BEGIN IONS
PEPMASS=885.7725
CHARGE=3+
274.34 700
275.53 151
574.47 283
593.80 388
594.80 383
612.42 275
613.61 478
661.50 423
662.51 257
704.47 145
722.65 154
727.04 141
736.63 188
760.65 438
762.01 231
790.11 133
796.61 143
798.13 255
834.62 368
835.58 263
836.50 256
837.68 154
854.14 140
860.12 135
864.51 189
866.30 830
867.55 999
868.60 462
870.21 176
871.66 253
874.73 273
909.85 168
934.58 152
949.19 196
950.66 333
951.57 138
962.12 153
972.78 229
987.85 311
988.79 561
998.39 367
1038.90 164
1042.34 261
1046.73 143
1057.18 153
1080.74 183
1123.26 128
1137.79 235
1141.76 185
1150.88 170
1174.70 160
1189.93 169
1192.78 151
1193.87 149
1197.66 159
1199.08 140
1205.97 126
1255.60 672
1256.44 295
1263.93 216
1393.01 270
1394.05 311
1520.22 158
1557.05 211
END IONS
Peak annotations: y5+ at 574.47, y6+ at 661.50, y7+ at 760.65, b7+ at 834.62, y8-NH3+ at 871.66, y9+ at 987.85, b18++ at 998.39, b11-H2O+ at 1174.70, b22-H2O++ at 1189.93, b11+ at 1192.78, y11+ at 1263.93, y12+ at 1393.01
Top hit: FDDVEEVSSALAEYIVQVSNEAIK 90%
Formula: C117H183N27O43
Monoisotopic mass: 2654.2963 Da
Mass error: -0.2 ppm
Observed mass: 2654.296 Da

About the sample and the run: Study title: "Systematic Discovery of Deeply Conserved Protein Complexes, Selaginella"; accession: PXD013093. Taxon: Selaginella moellendorffii. Peptides were generated by digestion with trypsin. Instrument used: Orbitrap Fusion Lumos. Expect fragment mass errors of up to 0.5 m/z.